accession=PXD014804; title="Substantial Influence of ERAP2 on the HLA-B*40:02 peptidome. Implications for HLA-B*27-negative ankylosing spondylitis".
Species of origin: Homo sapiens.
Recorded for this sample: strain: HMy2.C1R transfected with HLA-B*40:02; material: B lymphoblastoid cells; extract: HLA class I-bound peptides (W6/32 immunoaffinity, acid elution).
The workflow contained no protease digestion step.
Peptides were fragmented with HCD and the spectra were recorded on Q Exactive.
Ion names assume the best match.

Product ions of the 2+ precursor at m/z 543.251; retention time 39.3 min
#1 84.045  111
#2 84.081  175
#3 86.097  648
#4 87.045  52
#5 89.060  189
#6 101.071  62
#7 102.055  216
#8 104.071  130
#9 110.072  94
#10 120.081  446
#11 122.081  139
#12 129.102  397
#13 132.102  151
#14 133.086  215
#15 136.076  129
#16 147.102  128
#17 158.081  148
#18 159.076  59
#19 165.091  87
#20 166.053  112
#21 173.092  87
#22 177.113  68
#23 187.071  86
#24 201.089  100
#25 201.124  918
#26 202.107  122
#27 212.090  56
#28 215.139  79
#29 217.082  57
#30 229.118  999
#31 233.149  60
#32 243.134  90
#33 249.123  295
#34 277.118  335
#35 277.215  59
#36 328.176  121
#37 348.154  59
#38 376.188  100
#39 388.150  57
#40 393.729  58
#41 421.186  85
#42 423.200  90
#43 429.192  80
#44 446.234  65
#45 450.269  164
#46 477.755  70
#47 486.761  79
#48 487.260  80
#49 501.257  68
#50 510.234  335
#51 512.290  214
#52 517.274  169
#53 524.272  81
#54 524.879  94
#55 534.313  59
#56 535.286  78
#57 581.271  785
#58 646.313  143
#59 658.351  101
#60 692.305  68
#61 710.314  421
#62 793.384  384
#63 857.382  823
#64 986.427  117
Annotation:
166.053: y1 +M(+15.99)
423.200: y3 +TR
510.234: y4 +S
581.271: y5 +A
710.314: y6 +E
857.382: y7 +F
429.192: y7²⁺
986.427: y8 +E
229.118: b2 +VE
376.188: b3 +F
446.234: y4-CH4SO
517.274: y5-CH4SO
646.313: y6-CH4SO
692.305: y6-H2O
793.384: y7-CH4SO
201.124: a2
159.076: internal-AS
173.092: internal-EA-CO
201.089: internal-EA
249.123: internal-EF-CO
277.118: internal-EF
348.154: internal-FEA
84.045: imm. E-H2O
102.055: imm. E
120.081: imm. F
Sequence: VEFEASTRM(+15.99) (confidence 99%)
Bond coverage: 7 of 8
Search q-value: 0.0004
From protein: Mitochondrial import receptor subunit TOM40 homolog (TOMM40, O96008)
Residues the ladder does not order: T7-R8